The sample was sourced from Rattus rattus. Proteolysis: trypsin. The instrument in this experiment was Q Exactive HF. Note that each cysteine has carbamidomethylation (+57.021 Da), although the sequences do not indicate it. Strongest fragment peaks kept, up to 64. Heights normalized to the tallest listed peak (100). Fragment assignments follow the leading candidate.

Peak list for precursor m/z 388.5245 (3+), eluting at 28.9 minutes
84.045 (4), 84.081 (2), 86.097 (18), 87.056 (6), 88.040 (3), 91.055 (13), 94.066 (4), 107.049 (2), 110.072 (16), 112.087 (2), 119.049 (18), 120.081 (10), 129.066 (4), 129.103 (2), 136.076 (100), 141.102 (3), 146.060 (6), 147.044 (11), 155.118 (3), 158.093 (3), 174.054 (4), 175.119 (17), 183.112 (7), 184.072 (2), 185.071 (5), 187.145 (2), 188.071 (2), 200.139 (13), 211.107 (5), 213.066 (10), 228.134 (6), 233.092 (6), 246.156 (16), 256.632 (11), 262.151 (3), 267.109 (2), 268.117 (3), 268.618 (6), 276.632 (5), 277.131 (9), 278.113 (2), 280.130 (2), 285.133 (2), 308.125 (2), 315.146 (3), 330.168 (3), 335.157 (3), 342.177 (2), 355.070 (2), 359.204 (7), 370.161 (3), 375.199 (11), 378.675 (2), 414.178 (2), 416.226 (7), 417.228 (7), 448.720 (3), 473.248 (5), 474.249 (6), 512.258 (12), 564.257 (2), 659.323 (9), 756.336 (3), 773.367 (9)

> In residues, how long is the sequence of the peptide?
It contains 9 residues.

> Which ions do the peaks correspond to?
immonium E-H2O = 84.045, immonium L/I = 86.097, immonium N = 87.056, immonium H = 110.072, immonium R-NH3 = 112.087, immonium F = 120.081, immonium Y = 136.076, y1-NH3 = 158.093, y1 = 175.119, internal NL-CO = 200.139, internal NL = 228.134, y2 = 246.156, y4++ = 256.632, internal HE = 267.109, b2 = 278.113, internal FH = 285.133, y5++ = 330.168, internal NLN = 342.177, y3 = 375.199, y6-NH3++ = 378.675, internal FHE = 414.178, y4 = 512.258, y5 = 659.323, y6-NH3 = 756.336, y6 = 773.367

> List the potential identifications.
YNLNFHEAR
Assignment confidence: very strong, 99%

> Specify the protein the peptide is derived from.
Hyaluronan and proteoglycan link protein 1 (Hapln1, P03994, Rattus norvegicus), residues 170 to 178.

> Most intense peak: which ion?
Ion: immonium Y. m/z: 136.076. Corresponds to the immonium ion of tyrosine.

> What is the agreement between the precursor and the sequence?
-0.2 ppm, based on a calculated m/z of 388.5246.

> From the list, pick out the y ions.
y1, y2, y3, y4, y5 and y6.